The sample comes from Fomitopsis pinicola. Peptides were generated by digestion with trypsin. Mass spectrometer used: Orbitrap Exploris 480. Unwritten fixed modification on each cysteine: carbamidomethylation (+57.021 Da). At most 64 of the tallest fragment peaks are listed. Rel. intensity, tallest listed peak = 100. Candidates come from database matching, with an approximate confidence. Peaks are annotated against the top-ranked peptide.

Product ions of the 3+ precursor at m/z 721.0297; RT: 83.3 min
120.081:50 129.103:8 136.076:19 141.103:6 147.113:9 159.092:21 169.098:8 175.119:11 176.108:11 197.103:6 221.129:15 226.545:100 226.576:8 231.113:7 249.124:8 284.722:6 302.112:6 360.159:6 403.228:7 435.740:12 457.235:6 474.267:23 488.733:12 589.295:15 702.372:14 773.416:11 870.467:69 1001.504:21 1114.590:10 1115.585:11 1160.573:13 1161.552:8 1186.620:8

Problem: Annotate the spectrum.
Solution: y1 +R 175.12, y3 +VE 403.23, y4 +A 474.27, y5 +D 589.30, y6 +L 702.37, y7 +A 773.42, y8 +P 870.47, y8++ 435.74, y9 +M 1001.50, y10 +L 1114.59, b2 +FT 249.12, b8++ 488.73, b10 +AL 1160.57, y4-NH3 457.24, b2-H2O 231.11, b3-H2O 360.16, a2 221.13, internal PA-CO 141.10, internal PA 169.10, imm F 120.08, y10 isotope 1115.59

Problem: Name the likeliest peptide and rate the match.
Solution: FTEQFVSHALMPALDAVER
Conf.: 0.99

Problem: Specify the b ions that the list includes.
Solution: b2, b8 and b10.

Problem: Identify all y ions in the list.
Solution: y1, y3, y4, y5, y6, y7, y8, y9 and y10.